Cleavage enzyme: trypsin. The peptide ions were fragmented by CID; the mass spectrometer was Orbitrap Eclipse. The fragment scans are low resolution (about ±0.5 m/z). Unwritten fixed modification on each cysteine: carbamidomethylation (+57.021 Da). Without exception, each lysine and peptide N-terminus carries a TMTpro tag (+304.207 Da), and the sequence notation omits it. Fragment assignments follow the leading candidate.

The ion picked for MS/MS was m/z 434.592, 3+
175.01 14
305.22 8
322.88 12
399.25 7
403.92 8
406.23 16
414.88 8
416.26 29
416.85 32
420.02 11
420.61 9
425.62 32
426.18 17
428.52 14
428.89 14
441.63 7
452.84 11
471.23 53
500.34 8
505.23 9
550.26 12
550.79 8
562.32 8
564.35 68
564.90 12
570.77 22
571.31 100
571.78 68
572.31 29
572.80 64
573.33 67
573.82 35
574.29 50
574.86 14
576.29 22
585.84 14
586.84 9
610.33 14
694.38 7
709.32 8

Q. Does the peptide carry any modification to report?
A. No, there is none to report.

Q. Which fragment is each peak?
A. 175.01 [y1]; 471.23 [y4]; 399.25 [y7^2]; 505.23 [b2]; 576.29 [b3]; 416.26 [b5^2]; 500.34 [b7^2]; 564.35 [b8^2]; 305.22 [y5-H2O^2]; 709.32 [y6-NH3]; 406.23 [a1]; 428.89 [parent-H2O^3]

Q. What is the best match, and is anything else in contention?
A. EAAVRPAQR
Posterior probability: 0.99

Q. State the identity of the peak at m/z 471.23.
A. m/z 471.23, ion y4, the last 4 residues (PAQR), charge 1+.

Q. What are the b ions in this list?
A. b2, b3, b5, b7 and b8.